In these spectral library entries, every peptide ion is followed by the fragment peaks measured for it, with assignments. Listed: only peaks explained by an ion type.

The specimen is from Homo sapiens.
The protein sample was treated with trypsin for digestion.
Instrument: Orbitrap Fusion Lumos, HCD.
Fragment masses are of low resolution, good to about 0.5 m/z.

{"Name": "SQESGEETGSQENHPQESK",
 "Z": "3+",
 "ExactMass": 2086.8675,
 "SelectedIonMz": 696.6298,
 "ms2": [[216.02, 1000, "b2"], [588.24, 708, "y5"], [589.27, 340, "y5 M+1"], [592.32, 298, "y10^2"], [620.90, 465, "y11^2"], [671.38, 546, "y12^2"], [736.10, 345, "y13^2"], [829.02, 503, "y15^2"], [872.50, 873, "y16^2"], [928.14, 391, "b17^2 or y17-H2O^2"], [937.10, 997, "y17^2"]]}
Estimated confidence: 99%

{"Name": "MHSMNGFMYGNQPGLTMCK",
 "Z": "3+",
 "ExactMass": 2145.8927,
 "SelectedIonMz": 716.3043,
 "ms2": [[120.09, 444, "Imm-F"], [129.10, 429, "y1-H2O"], [136.06, 838, "Imm-Y"], [147.07, 185, "y1"], [244.15, 229, "b4^2"], [250.17, 139, "y2"], [269.14, 207, "b2"], [298.14, 119, "y5^2"], [356.13, 150, "b3"], [375.26, 260, "y7^2"], [381.17, 160, "y3"], [482.21, 303, "y4"], [652.29, 151, "y6"], [658.28, 203, "b6"], [749.33, 1000, "y7"], [750.33, 406, "y7 M+1"], [777.30, 127, "a7 or b14^2"], [805.27, 418, "b7"], [806.34, 195, "b7 M+1"], [936.33, 341, "b8"], [937.39, 233, "b8 M+1"], [1048.44, 187, "y10"], [1211.56, 118, "y11"]]}
Estimated confidence: 99%

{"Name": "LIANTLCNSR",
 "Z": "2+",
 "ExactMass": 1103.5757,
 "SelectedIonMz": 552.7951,
 "ms2": [[175.10, 154, "y1"], [199.14, 867, "a2"], [227.14, 444, "b2"], [375.98, 326, "y3"], [395.21, 215, "b4-NH3"], [479.11, 132, "y4"], [592.23, 141, "y5"], [693.26, 192, "y6"], [807.36, 307, "y7"], [808.39, 135, "y7 M+1"], [861.39, 228, "y8-NH3"], [878.37, 1000, "y8"], [879.40, 508, "y8 M+1"]]}
Estimated confidence: 99%